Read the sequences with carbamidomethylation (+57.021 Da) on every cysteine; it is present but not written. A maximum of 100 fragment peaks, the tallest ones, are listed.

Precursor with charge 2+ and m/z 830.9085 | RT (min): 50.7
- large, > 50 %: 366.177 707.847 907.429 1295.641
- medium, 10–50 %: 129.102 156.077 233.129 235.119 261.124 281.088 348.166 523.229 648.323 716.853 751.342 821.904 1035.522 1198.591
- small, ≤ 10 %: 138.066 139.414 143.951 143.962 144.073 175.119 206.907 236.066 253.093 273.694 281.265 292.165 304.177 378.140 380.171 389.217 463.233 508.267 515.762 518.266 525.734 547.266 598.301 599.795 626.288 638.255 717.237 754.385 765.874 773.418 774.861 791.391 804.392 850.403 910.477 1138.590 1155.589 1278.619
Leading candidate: LDHPYKGVIDCTSR - 99%
Theoretical neutral mass: 1659.8039 Da
Error: -0.9 ppm
Matched intensity: 87%
Measured neutral mass: 1659.802 Da
Peak assignments:
175.119 y1
523.229 y4
638.255 y5
751.342 y6
850.403 y7
907.429 y8
1035.522 y9
518.266 y9++
1198.591 y10
599.795 y10++
1295.641 y11
648.323 y11++
716.853 y12++
366.177 b3
463.233 b4
626.288 b5
754.385 b6
910.477 b8
1138.590 b10
1278.619 y11-NH3
707.847 y12-H2O++
348.166 b3-H2O
598.301 a5
821.904 parent-H2O++
233.129 int PY-CO
235.119 int HP
253.093 int DH
261.124 int PY
292.165 int YK
389.217 int PYK

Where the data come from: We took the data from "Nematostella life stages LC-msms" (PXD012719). The biological material was derived from Nematostella vectensis. Digested with trypsin. Which instrument and fragmentation? Q Exactive and HCD.